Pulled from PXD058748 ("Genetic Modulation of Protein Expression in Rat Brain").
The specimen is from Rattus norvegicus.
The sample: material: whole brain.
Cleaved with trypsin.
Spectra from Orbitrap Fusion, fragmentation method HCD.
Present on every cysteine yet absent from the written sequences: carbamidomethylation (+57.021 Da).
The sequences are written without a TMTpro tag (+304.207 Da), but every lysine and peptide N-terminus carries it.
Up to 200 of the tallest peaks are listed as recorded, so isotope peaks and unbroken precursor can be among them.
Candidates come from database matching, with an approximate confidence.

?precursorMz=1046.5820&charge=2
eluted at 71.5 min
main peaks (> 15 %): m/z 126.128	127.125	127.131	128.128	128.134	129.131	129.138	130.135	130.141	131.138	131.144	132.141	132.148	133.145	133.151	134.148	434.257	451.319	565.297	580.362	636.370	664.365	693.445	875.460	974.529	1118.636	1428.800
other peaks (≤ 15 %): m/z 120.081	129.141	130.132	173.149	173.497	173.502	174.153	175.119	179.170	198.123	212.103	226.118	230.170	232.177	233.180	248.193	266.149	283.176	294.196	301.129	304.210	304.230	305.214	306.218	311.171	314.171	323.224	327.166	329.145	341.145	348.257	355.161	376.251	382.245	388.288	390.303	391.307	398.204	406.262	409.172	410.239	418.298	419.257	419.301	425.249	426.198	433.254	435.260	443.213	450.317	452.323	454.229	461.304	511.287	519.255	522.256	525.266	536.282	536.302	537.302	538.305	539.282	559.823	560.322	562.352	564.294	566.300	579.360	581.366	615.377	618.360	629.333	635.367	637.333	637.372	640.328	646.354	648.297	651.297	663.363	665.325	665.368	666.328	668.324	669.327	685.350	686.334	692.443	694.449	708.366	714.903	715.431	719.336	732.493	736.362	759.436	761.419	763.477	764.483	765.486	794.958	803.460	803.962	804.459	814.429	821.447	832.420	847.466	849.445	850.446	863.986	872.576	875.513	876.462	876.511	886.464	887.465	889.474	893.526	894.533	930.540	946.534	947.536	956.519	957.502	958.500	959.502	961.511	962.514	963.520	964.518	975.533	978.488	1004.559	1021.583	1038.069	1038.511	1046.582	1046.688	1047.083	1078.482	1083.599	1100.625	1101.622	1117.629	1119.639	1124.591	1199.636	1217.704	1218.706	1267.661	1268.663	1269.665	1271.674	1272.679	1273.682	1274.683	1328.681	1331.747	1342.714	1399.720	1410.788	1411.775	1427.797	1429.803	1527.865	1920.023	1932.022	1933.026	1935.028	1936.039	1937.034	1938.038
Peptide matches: {"EMVPNVPQEALEK": 0.99}
Modified residues: only the fixed ones
Monoisotopic mass: 2091.1531 Da
Share of listed intensity explained: 87%
Backbone bonds with an ion: 12 of 12
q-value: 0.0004
Stretches of unproven order: none
Fragment annotation: 126.128 = tag reporter, 127.125 = tag reporter, 127.131 = tag reporter, 128.128 = tag reporter, 128.134 = tag reporter, 129.131 = tag reporter, 129.138 = tag reporter, 129.141 = tag reporter, 130.132 = tag reporter, 130.135 = tag reporter, 130.141 = tag reporter, 131.138 = tag reporter, 131.144 = tag reporter, 132.141 = tag reporter, 132.148 = tag reporter, 133.145 = tag reporter, 133.151 = tag reporter, 134.148 = tag reporter, 198.123 = internal PQ-CO, 212.103 = internal PN, 226.118 = internal PQ, 305.214 = whole tag, 306.218 = whole tag iso1, 311.171 = internal VPN, 314.171 = internal EAL, 329.145 = internal QEA, 355.161 = internal PQE, 406.262 = a1, 410.239 = internal VPNV, 426.198 = internal PQEA, 434.257 = b1, 435.260 = b1 iso1, 443.213 = internal EALE, 451.319 = y1, 452.323 = y1 iso1, 454.229 = internal VPQE, 536.282 = internal PNVPQ, 537.302 = a2, 538.305 = a2 iso1, 539.282 = internal PQEAL, 559.823 = y7++, 560.322 = y7++ iso1, 562.352 = y2-H2O, 565.297 = b2, 566.300 = b2 iso1, 580.362 = y2, 581.366 = y2 iso1, 636.370 = a3, 637.372 = a3 iso1, 646.354 = b3-H2O, 664.365 = b3, 665.325 = internal PNVPQE, 665.368 = b3 iso1, 666.328 = internal PNVPQE iso1, 668.324 = internal PQEALE, 669.327 = internal PQEALE iso1, 693.445 = y3, 694.449 = y3 iso1, 714.903 = y10++, 761.419 = b4, 764.483 = y4, 765.486 = y4 iso1, 821.447 = y12-NH3++, 847.466 = a5, 875.460 = b5, 875.513 = y5-H2O, 876.462 = b5 iso1, 876.511 = y5-H2O iso1, 893.526 = y5, 894.533 = y5 iso1, 946.534 = a6, 947.536 = a6 iso1, 956.519 = b6-H2O, 957.502 = b6-NH3, 974.529 = b6, 975.533 = b6 iso1, 1004.559 = y6-NH3, 1021.583 = y6, 1038.069 = parent-NH3++, 1046.582 = parent++, 1047.083 = parent++ iso1, 1100.625 = y7-H2O, 1101.622 = y7-H2O iso1, 1118.636 = y7, 1119.639 = y7 iso1, 1199.636 = b8, 1217.704 = y8, 1218.706 = y8 iso1, 1328.681 = b9, 1331.747 = y9, 1399.720 = b10, 1410.788 = y10-H2O, 1411.775 = y10-NH3, 1428.800 = y10, 1429.803 = y10 iso1, 1527.865 = y11